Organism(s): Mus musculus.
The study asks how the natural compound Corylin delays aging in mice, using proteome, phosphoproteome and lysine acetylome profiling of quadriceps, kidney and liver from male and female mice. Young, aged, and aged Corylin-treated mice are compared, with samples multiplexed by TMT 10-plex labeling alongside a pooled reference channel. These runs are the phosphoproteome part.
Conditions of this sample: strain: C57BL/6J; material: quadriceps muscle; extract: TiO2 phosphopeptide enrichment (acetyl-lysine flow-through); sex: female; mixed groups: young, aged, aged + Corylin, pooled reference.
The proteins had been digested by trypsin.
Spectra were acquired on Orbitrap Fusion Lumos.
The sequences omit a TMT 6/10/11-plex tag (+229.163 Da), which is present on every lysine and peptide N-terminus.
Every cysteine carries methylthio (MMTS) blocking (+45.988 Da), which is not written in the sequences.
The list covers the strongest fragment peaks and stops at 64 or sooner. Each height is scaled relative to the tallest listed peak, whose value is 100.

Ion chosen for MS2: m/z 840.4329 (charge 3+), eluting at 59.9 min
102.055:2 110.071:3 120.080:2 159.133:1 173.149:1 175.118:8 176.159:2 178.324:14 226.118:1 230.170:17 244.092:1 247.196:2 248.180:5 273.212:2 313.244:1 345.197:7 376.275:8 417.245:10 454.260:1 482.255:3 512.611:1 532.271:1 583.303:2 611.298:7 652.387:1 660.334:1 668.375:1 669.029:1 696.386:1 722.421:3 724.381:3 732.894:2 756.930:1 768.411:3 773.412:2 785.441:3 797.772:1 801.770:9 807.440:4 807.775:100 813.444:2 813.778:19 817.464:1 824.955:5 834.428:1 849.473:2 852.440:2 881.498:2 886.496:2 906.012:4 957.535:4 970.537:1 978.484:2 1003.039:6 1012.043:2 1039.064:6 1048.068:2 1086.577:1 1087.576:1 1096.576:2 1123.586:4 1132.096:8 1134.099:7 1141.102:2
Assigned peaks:
* 102.055 = Imm-E
* 110.071 = Imm-H
* 175.118 = y1+
* 230.170 = whole tag
* 244.092 = int(QD)
* 345.197 = b1+
* 417.245 = y3+
* 454.260 = a2+
* 482.255 = b2+
* 532.271 = y4+
* 583.303 = a3+
* 611.298 = b3+
* 660.334 = y5+
* 668.375 = b8-H3PO4++
* 696.386 = a4+
* 722.421 = y10++
* 724.381 = b4+
* 732.894 = b9-H3PO4++
* 756.930 = y11-H3PO4++
* 768.411 = b10-H3PO4++
* 773.412 = y6+
* 785.441 = y12-H3PO4++
* 807.775 = precursor-H3PO4+++
* 824.955 = b11-H3PO4++
* 834.428 = y12++
* 849.473 = y13-H3PO4++
* 852.440 = b5+
* 881.498 = b12-H3PO4++
* 886.496 = y7+
* 906.012 = y14-H3PO4++
* 957.535 = y8+
* 970.537 = y15-H3PO4++
* 978.484 = b7-H3PO4+
* 1003.039 = b14-H3PO4++
* 1039.064 = y16-H3PO4++
* 1086.577 = y9+
* 1087.576 = y9+ isotope
Candidate peptides: {"DHEIQGS(+79.97)KEALIQDLER": "99%"}
Formula: C99[13C]8H178N27[15N]2O38P | Precursor error: -2.6 ppm | Backbone bonds with an ion: 14 of 16 | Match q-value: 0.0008 | From protein: Myotilin (Myot, Q9JIF9) | Position in protein: 146-162 | Protein's organism: Mus musculus | Peptide ends: one end was not made by the enzyme